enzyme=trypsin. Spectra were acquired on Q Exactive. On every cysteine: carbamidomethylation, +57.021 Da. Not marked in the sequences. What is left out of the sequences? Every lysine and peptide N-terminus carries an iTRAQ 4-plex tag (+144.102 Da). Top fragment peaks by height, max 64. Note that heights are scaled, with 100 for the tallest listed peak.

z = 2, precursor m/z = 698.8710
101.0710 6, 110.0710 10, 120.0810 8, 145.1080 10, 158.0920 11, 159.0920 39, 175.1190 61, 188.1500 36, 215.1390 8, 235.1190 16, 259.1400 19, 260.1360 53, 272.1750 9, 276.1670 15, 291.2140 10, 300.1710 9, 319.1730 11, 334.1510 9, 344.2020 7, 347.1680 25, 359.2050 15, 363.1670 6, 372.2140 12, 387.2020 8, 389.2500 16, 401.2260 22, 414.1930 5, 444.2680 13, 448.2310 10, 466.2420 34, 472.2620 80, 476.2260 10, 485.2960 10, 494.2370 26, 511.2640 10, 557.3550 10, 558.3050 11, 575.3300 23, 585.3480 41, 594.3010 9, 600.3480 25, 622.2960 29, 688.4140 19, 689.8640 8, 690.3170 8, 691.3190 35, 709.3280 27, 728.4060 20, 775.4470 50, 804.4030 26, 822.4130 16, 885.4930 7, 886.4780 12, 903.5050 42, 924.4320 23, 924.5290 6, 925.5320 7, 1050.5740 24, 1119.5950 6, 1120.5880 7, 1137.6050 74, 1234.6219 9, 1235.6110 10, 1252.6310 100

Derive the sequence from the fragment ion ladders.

The precursor ion at m/z 698.8710 carries charge 2+, so its neutral mass is 1395.727 Da.

y series | from C-terminus | start H2O + H+ (19.018):
y1 175.1190: +156.1012 = R
y2 276.1670: +101.0480 = T
y3 389.2500: +113.0830 = L/I
y4 575.3300: +186.0800 = W
y5 688.4140: +113.0840 = L/I
y6 775.4470: +87.0330 = S
y7 903.5050: +128.0580 = Q
y8 1050.5740: +147.0690 = F
y9 1137.6050: +87.0310 = S
From the last y ion to the intact peptide (MH+): 259.13 = D with the terminal +144.10

b series, N-terminal end first, starting from the mass of a proton (1.007):
b1 260.1360: +259.1287 = D with the terminal +144.10
b2 347.1680: +87.0320 = S
b3 494.2370: +147.0690 = F
b4 622.2960: +128.0590 = Q
b5 709.3280: +87.0320 = S
b6 822.4130: +113.0850 = L/I

Assigned peptide DSFQSLWLTR, theoretical mass 1395.727 Da. Note that the steps do not separate L from I.

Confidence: very strong, 99%
Peak identities: 175.12 = y1; 276.17 = y2; 389.25 = y3; 575.33 = y4; 688.41 = y5; 775.45 = y6; 903.51 = y7; 1050.57 = y8; 1137.61 = y9; 260.14 = b1; 347.17 = b2; 494.24 = b3; 622.30 = b4; 709.33 = b5; 822.41 = b6; 158.09 = y1-NH3; 259.14 = y2-NH3; 558.31 = y4-NH3; 885.49 = y7-H2O; 886.48 = y7-NH3; 1119.60 = y9-H2O; 1120.59 = y9-NH3; 476.23 = b3-H2O; 691.32 = b5-H2O; 804.40 = b6-H2O; 319.17 = a2; 466.24 = a3; 594.30 = a4; 689.86 = precursor-H2O 2+; 215.14 = int LT; 272.18 = int LW-CO; 300.17 = int LW; 363.17 = int SFQ; 387.20 = int SLW; 101.07 = imm(Q); 120.08 = imm(F); 159.09 = imm(W); 145.11 = intact tag